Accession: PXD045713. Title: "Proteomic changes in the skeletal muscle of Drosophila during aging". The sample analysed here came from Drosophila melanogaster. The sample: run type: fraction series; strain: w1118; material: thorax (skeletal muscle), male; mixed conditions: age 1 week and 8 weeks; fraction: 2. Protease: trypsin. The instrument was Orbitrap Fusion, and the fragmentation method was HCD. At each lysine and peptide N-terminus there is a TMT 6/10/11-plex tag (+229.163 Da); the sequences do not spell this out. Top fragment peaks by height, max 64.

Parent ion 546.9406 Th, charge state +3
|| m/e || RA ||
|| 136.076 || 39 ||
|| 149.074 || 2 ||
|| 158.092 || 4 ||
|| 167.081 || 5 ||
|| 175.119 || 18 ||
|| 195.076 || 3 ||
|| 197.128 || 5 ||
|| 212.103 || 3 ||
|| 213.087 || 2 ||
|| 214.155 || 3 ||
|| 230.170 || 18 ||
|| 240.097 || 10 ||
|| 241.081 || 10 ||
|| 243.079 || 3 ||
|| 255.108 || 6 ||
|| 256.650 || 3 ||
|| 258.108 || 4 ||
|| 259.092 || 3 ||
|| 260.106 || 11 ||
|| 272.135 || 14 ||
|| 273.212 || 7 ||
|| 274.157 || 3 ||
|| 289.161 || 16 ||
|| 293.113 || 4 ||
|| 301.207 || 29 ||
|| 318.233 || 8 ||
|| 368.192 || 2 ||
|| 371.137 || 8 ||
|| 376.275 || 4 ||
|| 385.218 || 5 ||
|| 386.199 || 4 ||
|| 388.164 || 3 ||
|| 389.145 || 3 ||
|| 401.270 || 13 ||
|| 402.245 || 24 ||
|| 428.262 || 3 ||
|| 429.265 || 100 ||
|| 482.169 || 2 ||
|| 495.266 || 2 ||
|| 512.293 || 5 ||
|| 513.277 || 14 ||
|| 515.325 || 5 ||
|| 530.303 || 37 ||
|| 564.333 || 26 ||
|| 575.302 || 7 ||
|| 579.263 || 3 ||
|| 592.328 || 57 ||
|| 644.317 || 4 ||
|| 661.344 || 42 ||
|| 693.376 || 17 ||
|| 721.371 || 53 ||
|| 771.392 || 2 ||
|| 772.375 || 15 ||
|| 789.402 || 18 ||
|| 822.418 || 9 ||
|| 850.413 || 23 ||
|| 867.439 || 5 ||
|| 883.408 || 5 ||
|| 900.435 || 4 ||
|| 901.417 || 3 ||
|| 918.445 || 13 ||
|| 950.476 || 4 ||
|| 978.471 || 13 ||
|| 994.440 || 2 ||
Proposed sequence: AQYEEQMQINR
Confidence: 0.99
Theoretical neutral mass: 1637.8034 Da | Share of listed intensity explained: 89% | Source protein: Lamin Dm0 (Lam, P08928) | Protein positions: 273-283 | Species: Drosophila melanogaster | Measured neutral mass: 1637.800 Da | Residues the ladder does not order: none
Fragment assignments:
b2 429.265
b3 592.328
b4 721.371
y5 661.344
imm(Y) 136.076
y4 530.303
b1 301.207
a3 564.333
y3 402.245
b5 850.413
y1 175.119
y6 789.402
tag ion 230.170
a4 693.376
y2 289.161
y6-NH3 772.375
y4-NH3 513.277
y2-NH3 272.135
a2 401.270
y7 918.445
b6 978.471
int. QM 260.106
int. EE-H2O 241.081
int. EQ-H2O 240.097
a5 822.418
int. EQM-H2O 371.137
a1 273.212
b3-NH3 575.302
y4-H2O 512.293
y3-NH3 385.218
a6 950.476
y5-NH3 644.317
y1-NH3 158.092
y7-H2O 900.435
int. EQ 258.108
int. YE 293.113
int. EE 259.092
int. QMQ 388.164
y7-NH3 901.417
int. EQM 389.145